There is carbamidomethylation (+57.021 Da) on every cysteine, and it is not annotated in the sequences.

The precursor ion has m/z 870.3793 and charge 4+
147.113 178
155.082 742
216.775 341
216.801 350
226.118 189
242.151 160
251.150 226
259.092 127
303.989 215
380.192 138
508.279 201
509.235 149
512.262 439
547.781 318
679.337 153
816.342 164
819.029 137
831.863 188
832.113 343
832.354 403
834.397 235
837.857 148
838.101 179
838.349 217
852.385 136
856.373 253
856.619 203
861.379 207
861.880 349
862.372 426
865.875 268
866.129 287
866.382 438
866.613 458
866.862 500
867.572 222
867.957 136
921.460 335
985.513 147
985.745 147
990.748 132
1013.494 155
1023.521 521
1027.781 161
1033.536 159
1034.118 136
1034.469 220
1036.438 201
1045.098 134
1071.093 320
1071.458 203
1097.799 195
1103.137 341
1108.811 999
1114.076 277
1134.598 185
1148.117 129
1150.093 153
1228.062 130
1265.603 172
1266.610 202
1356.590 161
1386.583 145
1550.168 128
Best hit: GPPQEEEEEEEEEEAAKEDAEAPGLRDHESL
P(correct): 0.60
Other contenders: -
Ions assigned:
b_2	155.082
APG internal	226.118
b_4	380.192
b_5	509.235
y_9^2+	512.262
y_10^2+	547.781
y_29^4+	831.863
y_29^4+ iso1	832.113
p-H2O^4+	865.875
p-NH3^4+	866.129
p-NH3^4+ iso1	866.382
y_26^3+	990.748
y_9	1023.521
y_29^3+	1108.811
y_24^2+	1356.590
y_27^2+	1550.168

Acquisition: organism=Bos taurus. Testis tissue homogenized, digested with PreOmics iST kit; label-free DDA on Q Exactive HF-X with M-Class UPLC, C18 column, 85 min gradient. Sample conditions: material: testes parenchyma. Proteins were digested with trypsin. Fragment ions were generated by HCD.